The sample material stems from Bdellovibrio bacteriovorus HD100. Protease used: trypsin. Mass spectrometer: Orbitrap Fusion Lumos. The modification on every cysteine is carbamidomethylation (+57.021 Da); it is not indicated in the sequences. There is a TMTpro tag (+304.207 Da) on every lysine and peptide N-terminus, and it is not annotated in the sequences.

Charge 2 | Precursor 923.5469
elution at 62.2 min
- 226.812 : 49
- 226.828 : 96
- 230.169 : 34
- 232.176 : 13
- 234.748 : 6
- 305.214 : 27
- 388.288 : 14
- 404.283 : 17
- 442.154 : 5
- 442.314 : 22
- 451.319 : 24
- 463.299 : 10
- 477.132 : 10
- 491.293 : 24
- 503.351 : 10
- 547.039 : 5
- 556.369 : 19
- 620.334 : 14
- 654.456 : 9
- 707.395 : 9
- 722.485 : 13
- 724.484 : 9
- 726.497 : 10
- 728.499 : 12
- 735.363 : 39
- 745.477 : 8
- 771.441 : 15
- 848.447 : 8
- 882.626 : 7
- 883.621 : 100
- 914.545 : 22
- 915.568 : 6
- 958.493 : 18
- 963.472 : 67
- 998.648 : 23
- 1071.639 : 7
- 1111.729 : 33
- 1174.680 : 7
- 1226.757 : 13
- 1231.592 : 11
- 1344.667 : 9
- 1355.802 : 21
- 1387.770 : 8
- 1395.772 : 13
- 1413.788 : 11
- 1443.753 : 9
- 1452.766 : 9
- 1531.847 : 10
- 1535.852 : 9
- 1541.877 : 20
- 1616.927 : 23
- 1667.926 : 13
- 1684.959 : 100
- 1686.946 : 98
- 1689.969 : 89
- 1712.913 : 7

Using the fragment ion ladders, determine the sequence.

Charge 2+ and m/z 923.5469 put the neutral mass of the precursor at 1845.079 Da.

From the C-terminus, the y series, with water plus one proton (19.018) as its origin:
y1 451.319: +432.301 = K(+304.21)
y2 883.621: +432.302 = K(+304.21)
y3 998.648: +115.027 = D
y4 1111.729: +113.081 = L/I
y5 1226.757: +115.028 = D
y6 1355.802: +129.045 = E
MH+ minus the last y ion: 490.28 = W with the terminal +304.21

b series, N-terminal residue first, counted from a proton (1.007):
b1 491.293: +490.286 = W with the terminal +304.21
b2 620.334: +129.041 = E
b3 735.363: +115.029 = D
b4 848.447: +113.084 = L/I
b5 963.472: +115.025 = D
b6 1395.772: +432.300 = K(+304.21)
Subtracting water and the last b ion from MH+: 432.30 = K(+304.21)

Assigned peptide WEDLDKK, theoretical mass 1845.082 Da. The masses do not tell L from I, so that choice is not read from the ladders.

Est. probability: 0.99
Peak labels: {"305.214": "whole tag", "451.319": "y1", "463.299": "a1", "491.293": "b1", "556.369": "y4(2+)", "620.334": "b2", "735.363": "b3", "848.447": "b4", "883.621": "y2", "914.545": "p-18(2+)", "963.472": "b5", "998.648": "y3", "1111.729": "y4", "1226.757": "y5", "1355.802": "y6", "1395.772": "b6"}